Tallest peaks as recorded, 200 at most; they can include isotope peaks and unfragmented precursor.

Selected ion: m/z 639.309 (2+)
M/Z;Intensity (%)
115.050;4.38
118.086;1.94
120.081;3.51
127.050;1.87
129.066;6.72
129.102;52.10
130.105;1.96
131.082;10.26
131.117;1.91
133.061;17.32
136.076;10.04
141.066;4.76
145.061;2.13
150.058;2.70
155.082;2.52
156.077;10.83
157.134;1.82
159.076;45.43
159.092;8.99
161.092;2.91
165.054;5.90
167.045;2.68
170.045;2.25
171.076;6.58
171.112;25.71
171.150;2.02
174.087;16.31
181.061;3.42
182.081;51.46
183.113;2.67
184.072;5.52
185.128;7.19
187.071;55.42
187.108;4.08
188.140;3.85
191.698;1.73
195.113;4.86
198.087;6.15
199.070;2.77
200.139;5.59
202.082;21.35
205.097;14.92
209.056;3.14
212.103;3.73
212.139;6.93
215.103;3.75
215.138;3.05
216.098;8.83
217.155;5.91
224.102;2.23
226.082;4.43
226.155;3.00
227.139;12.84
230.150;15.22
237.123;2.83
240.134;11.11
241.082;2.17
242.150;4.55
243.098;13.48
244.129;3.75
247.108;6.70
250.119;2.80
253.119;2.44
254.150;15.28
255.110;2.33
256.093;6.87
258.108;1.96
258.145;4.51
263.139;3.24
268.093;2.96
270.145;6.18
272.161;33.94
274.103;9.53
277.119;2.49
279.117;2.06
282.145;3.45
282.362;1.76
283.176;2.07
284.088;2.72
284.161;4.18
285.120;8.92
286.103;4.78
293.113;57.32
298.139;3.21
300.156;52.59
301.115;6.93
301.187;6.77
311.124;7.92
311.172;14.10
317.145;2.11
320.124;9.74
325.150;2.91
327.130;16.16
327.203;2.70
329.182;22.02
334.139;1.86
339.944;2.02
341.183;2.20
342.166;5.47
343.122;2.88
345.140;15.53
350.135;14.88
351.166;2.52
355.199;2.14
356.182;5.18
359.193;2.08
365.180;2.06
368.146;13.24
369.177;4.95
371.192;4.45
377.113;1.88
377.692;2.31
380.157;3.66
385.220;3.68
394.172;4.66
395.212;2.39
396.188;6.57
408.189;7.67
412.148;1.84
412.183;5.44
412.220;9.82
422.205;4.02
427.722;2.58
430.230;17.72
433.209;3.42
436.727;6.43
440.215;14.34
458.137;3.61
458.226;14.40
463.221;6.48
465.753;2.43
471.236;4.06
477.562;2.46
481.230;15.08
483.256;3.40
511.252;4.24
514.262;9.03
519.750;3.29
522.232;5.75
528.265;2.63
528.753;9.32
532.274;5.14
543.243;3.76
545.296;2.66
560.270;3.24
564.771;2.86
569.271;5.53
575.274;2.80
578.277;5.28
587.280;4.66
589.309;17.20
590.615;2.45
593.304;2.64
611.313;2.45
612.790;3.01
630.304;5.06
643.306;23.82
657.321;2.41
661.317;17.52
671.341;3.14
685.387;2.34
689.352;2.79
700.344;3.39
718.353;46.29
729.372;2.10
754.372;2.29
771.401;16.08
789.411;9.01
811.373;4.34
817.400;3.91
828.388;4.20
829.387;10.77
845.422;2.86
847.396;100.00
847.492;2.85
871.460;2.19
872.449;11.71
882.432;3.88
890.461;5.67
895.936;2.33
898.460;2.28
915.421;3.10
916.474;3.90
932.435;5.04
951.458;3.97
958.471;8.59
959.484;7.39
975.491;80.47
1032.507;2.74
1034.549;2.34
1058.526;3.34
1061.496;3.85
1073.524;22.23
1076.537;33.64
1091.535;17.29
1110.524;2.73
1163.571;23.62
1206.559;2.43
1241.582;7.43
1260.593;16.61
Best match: NSTKEERLDW (0.99)
Molecular formula: C54H84N16O20
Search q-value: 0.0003
Ion assignments:
W immonium: 159.092
a2: 174.087
b2-H2O: 184.072
b2: 202.082
y1: 205.097
b3-H2O: 285.120
b3-NH3: 286.103
y2: 320.124
internal TKE-H2O: 341.183
y5-NH3++: 351.166
internal TKE: 359.193
internal RLD: 385.220
y3: 433.209
b8-NH3++: 471.236
internal ERLD: 514.262
b9-H2O++: 528.265
b9-NH3++: 528.753
a5: 532.274
b5-NH3: 543.243
b5: 560.270
y4: 589.309
precursor-H2O++: 630.304
y5-H2O: 700.344
y5: 718.353
b7-NH3: 828.388
y6-H2O: 829.387
y6: 847.396
y7-NH3: 958.471
y7: 975.491
y8-H2O: 1058.526
b9: 1073.524
y8: 1076.537
y9: 1163.571

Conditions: The sample is from Caenorhabditis elegans. Recorded for this sample: strain: syp-4::ha(ie29); gfp::cosa-1(meIs8); genotype: HA-tagged SYP-4, GFP-tagged COSA-1; material: meiotic nuclei from germline; time: young adult (48 hours after L1); medium: peptone-enriched nematode growth medium with E. coli OP50; treatment: bait: anti-HA antibody (SYP-4::HA); extract: anti-HA immunoprecipitation, in-gel digestion. Digestion: chymotrypsin.